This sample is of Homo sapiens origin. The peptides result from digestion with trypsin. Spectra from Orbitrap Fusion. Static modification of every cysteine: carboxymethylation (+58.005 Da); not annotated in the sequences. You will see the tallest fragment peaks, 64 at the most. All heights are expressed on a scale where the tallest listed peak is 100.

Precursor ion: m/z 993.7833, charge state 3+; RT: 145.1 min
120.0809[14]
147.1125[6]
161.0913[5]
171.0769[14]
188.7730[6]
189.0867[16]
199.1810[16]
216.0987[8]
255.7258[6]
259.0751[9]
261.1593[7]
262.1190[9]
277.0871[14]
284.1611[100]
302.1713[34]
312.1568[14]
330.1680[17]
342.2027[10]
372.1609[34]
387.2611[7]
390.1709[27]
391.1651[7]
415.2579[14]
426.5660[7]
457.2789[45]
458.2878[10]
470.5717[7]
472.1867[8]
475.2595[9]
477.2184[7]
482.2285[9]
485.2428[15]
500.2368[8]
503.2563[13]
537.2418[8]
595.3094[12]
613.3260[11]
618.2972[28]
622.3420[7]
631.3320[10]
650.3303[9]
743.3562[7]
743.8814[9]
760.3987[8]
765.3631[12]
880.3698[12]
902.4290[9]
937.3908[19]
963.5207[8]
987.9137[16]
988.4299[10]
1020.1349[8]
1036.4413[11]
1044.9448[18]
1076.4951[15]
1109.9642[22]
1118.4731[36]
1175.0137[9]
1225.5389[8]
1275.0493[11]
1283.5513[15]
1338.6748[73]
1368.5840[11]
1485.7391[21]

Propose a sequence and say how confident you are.
STLIDTLFNTNFEDYESSHFCPNVK, 99%

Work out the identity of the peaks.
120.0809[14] imm F
147.1125[6] y1
161.0913[5] a2
171.0769[14] b2-18
188.7730[6] unassigned
189.0867[16] b2
199.1810[16] unassigned
216.0987[8] internal NT
255.7258[6] unassigned
259.0751[9] internal CP
261.1593[7] internal LF
262.1190[9] internal FN
277.0871[14] unassigned
284.1611[100] b3-18
302.1713[34] b3
312.1568[14] internal IDT-18
330.1680[17] internal IDT
342.2027[10] internal LID
372.1609[34] unassigned
387.2611[7] a4
390.1709[27] unassigned
391.1651[7] internal NFE
415.2579[14] b4
426.5660[7] unassigned
457.2789[45] y4
458.2878[10] unassigned
470.5717[7] unassigned
472.1867[8] internal CPNV
475.2595[9] unassigned
477.2184[7] unassigned
482.2285[9] unassigned
485.2428[15] unassigned
500.2368[8] unassigned
503.2563[13] unassigned
537.2418[8] unassigned
595.3094[12] unassigned
613.3260[11] b6-18
618.2972[28] y5
622.3420[7] unassigned
631.3320[10] b6
650.3303[9] unassigned
743.3562[7] unassigned
743.8814[9] unassigned
760.3987[8] unassigned
765.3631[12] y6
880.3698[12] y14(2+)
902.4290[9] y7
937.3908[19] y15(2+)
963.5207[8] unassigned
987.9137[16] y16(2+)
988.4299[10] unassigned
1020.1349[8] unassigned
1036.4413[11] unassigned
1044.9448[18] y17(2+)
1076.4951[15] y9
1109.9642[22] y18-17(2+)
1118.4731[36] y18(2+)
1175.0137[9] y19(2+)
1225.5389[8] y20(2+)
1275.0493[11] unassigned
1283.5513[15] unassigned
1338.6748[73] unassigned
1368.5840[11] y11
1485.7391[21] unassigned

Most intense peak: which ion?
For m/z 284.1611, the assignment is b3-18: the first 3 residues (STL), charge 1+ after loss of water.

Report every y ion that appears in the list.
y1, y4, y5, y6, y7, y9, y11, y14, y15, y16, y17, y18, y19 and y20.

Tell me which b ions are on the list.
b2, b3, b4 and b6.